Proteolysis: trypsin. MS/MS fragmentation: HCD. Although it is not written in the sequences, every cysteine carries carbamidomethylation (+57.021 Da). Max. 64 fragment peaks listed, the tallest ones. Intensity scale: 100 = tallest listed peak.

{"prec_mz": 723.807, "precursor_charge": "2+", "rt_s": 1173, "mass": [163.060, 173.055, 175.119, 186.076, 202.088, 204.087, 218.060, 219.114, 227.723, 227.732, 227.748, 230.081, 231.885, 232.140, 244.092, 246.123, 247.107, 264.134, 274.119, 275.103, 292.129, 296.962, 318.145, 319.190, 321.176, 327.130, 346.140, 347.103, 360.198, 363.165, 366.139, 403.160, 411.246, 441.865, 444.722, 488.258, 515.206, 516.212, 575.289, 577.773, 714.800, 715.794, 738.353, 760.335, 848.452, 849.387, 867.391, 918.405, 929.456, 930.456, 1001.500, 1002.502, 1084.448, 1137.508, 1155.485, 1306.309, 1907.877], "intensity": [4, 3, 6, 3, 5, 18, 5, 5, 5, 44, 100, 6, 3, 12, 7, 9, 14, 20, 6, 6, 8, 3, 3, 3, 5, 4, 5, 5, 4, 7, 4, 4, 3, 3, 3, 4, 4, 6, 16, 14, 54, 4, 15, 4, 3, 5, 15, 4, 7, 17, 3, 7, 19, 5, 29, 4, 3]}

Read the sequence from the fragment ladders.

The neutral mass is 1445.599 Da for the 2+ precursor at m/z 723.807.

y series (read from the C-terminus; start 19.018, water plus a proton):
y1 175.119: +156.101 = R
y2 232.140: +57.021 = G
y3 360.198: +128.058 = Q
y4 488.258: +128.060 = Q
y5 575.289: +87.031 = S
y6 738.353: +163.064 = Y
y7 867.391: +129.038 = E
y9 1084.448: +217.057 = possibly C(+57.02) + G (order not shown)
y10 1155.485: +71.037 = A
Last y ion to whole peptide (MH+): 291.12 = possibly Q + Y (order not shown)

For the b series, read from the N-terminus and start from a proton (1.007):
b2 292.129: +291.122 = possibly Q + Y (order not shown)
b3 363.165: +71.036 = A

Sequence with mass gaps: <gap 291.122>A<gap 217.057>EYSQQGR.

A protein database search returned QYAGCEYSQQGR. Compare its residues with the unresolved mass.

291.122 = QY (calculated 291.122)
217.057 = GC[Carbamidomethyl] (calculated 217.052)
The peptide's calculated mass is 1445.599 Da.

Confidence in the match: 99%
Peaks accounted for:
y1 175.119
y2 232.140
a2 264.134
b2-H2O 274.119
b2-NH3 275.103
b2 292.129
b3-NH3 346.140
GCE internal 347.103
y3 360.198
b3 363.165
b4-NH3 403.160
y4 488.258
y5 575.289
precursor-H2O^2 714.800
y6 738.353
y7-H2O 849.387
y7 867.391
y9 1084.448
y10 1155.485